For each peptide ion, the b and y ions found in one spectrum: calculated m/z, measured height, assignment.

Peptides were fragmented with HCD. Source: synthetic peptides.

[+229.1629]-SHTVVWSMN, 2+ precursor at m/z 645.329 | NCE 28
133.061 = 36% (y1)
264.101 = 44% (y2)
327.692 = 30% (b4^2)
351.133 = 26% (y3)
377.226 = 66% (b5^2)
454.261 = 8% (b2)
470.266 = 43% (b6^2)
513.782 = 98% (b7^2)
537.213 = 29% (y4)
555.309 = 16% (b3)
579.302 = 8% (b8^2)
636.281 = 6% (y5)
654.377 = 61% (b4)
753.446 = 100% (b5)
939.525 = 34% (b6)
1026.557 = 18% (b7)

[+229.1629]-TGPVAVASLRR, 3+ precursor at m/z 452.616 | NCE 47
175.119 = 43% (y1)
266.172 = 1% (y4^2)
301.690 = 2% (y5^2)
331.218 = 14% (b1)
351.224 = 1% (y6^2)
386.743 = 2% (y7^2)
388.239 = 100% (b2)
436.277 = 1% (y8^2)
484.804 = 1% (y9^2)
485.292 = 6% (b3)
513.314 = 2% (y10^2)
531.336 = 2% (y4)
584.361 = 28% (b4)
602.373 = 3% (y5)
655.398 = 11% (b5)
701.442 = 1% (y6)
754.466 = 1% (b6)
772.479 = 2% (y7)

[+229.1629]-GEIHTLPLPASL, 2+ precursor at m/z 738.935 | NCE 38
110.071 = 11% (imm(H))
132.102 = 3% (y1)
219.134 = 25% (y2)
287.192 = 2% (b1)
290.171 = 9% (y3)
387.224 = 100% (y4)
416.234 = 33% (b2)
440.758 = 44% (b6^2)
489.285 = 29% (b7^2)
500.308 = 4% (y5)
529.318 = 39% (b3)
545.827 = 17% (b8^2)
594.353 = 2% (b9^2)
597.361 = 6% (y6)
629.871 = 2% (b10^2)
666.377 = 34% (b4)
767.425 = 39% (b5)
880.509 = 32% (b6)
977.562 = 7% (b7)
1090.646 = 10% (b8)

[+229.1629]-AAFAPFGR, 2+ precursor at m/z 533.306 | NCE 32
175.119 = 30% (y1)
232.140 = 4% (y2)
301.207 = 23% (b1)
372.244 = 19% (b2)
476.262 = 15% (y4)
547.299 = 12% (y5)
590.350 = 100% (b4)
687.403 = 3% (b5)
694.367 = 18% (y6)
765.404 = 32% (y7)
834.471 = 19% (b6)
891.493 = 14% (b7)

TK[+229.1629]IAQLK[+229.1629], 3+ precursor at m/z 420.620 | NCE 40
376.276 = 60% (y1)
459.313 = 100% (b2)
489.360 = 43% (y2)
572.397 = 18% (b3)
617.418 = 14% (y3)
643.434 = 5% (b4)
688.456 = 6% (y4)

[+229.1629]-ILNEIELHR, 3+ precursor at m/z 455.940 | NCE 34
156.593 = 4% (y2^2)
175.119 = 29% (y1)
213.135 = 4% (y3^2)
277.656 = 2% (y4^2)
312.178 = 18% (y2)
334.198 = 4% (y5^2)
343.254 = 46% (b1)
425.262 = 41% (y3)
456.338 = 37% (b2)
554.305 = 100% (y4)
570.381 = 60% (b3)
667.389 = 19% (y5)
699.424 = 71% (b4)
796.431 = 4% (y6)
812.508 = 4% (b5)
941.551 = 4% (b6)

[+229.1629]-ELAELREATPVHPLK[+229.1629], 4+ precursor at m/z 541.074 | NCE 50
293.710 = 4% (y3^2)
359.213 = 33% (b1)
376.276 = 100% (y1)
471.285 = 16% (b6^2)
472.297 = 27% (b2)
489.360 = 70% (y2)
535.806 = 13% (b7^2)
543.334 = 32% (b3)
571.324 = 14% (b8^2)
586.413 = 45% (y3)
621.848 = 9% (b9^2)
670.375 = 5% (b10^2)
672.377 = 47% (b4)
719.909 = 1% (b11^2)
723.471 = 1% (y4)
785.461 = 14% (b5)
788.438 = 1% (b12^2)
941.562 = 2% (b6)
1070.604 = 2% (b7)
1141.641 = 3% (b8)
1242.689 = 2% (b9)

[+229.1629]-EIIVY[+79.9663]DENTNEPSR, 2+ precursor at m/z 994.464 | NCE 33
175.119 = 12% (y1)
262.151 = 1% (y2)
359.213 = 100% (b1)
472.297 = 63% (b2)
488.246 = 9% (y4)
585.381 = 51% (b3)
602.289 = 8% (y5)
684.449 = 27% (b4)
703.337 = 8% (y6)
815.361 = 2% (y13^2)
817.380 = 15% (y7)
927.479 = 7% (b5)
946.422 = 38% (y8)
1042.506 = 29% (b6)
1061.449 = 8% (y9)
1171.549 = 8% (b7)
1285.591 = 6% (b8)
1304.479 = 11% (y10)
1403.547 = 18% (y11)
1500.682 = 4% (b10)
1516.632 = 23% (y12)
1629.725 = 21% (b11)
1813.809 = 2% (b13)

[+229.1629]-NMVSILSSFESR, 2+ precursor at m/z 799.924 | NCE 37
175.119 = 50% (y1)
262.151 = 100% (y2)
344.213 = 84% (b1)
391.194 = 6% (y3)
475.254 = 81% (b2)
538.262 = 7% (y4)
574.322 = 60% (b3)
625.294 = 11% (y5)
661.354 = 67% (b4)
712.326 = 23% (y6)
774.438 = 65% (b5)
825.410 = 29% (y7)
887.522 = 45% (b6)
938.494 = 17% (y8)
974.554 = 20% (b7)
1025.526 = 73% (y9)
1061.586 = 10% (b8)
1124.595 = 43% (y10)
1208.655 = 4% (b9)
1255.635 = 33% (y11)
1337.697 = 16% (b10)
1424.729 = 16% (b11)

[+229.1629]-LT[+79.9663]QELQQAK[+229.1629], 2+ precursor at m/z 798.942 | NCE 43
343.254 = 73% (b1)
376.276 = 100% (y1)
447.313 = 57% (y2)
575.371 = 39% (y3)
703.430 = 26% (y4)
816.514 = 21% (y5)
945.557 = 9% (y6)

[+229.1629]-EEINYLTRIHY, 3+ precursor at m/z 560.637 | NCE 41
182.081 = 7% (y1)
319.140 = 18% (y2)
359.213 = 26% (b1)
432.224 = 2% (y3)
488.255 = 100% (b2)
588.325 = 6% (y4)
601.339 = 37% (b3)
624.843 = 25% (b8^2)
681.385 = 3% (b9^2)
689.373 = 34% (y5)
715.382 = 61% (b4)
802.457 = 24% (y6)
878.446 = 15% (b5)
965.520 = 11% (y7)
991.530 = 7% (b6)
1079.563 = 5% (y8)
1092.578 = 5% (b7)

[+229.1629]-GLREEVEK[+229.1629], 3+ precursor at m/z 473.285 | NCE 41
253.163 = 6% (y2^2)
278.692 = 29% (b3^2)
287.192 = 23% (b1)
343.213 = 12% (b4^2)
376.276 = 78% (y1)
400.276 = 37% (b2)
407.735 = 44% (b5^2)
457.269 = 8% (b6^2)
505.318 = 100% (y2)
509.790 = 3% (y6^2)
521.790 = 18% (b7^2)
556.377 = 2% (b3)
566.332 = 4% (y7^2)
604.387 = 42% (y3)
685.419 = 2% (b4)
733.429 = 15% (y4)
814.462 = 7% (b5)
862.472 = 12% (y5)
913.530 = 2% (b6)
1042.573 = 4% (b7)

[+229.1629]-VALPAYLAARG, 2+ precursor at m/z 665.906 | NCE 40
232.140 = 7% (y2)
244.153 = 1% (y5^2)
303.178 = 7% (y3)
329.239 = 71% (b1)
374.215 = 10% (y4)
400.276 = 100% (b2)
487.299 = 6% (y5)
513.360 = 60% (b3)
628.390 = 3% (b10^2)
650.362 = 5% (y6)
681.450 = 43% (b5)
721.399 = 4% (y7)
818.452 = 47% (y8)
844.513 = 26% (b6)
931.536 = 10% (y9)
957.597 = 4% (b7)
1002.573 = 30% (y10)
1028.634 = 2% (b8)
1099.671 = 1% (b9)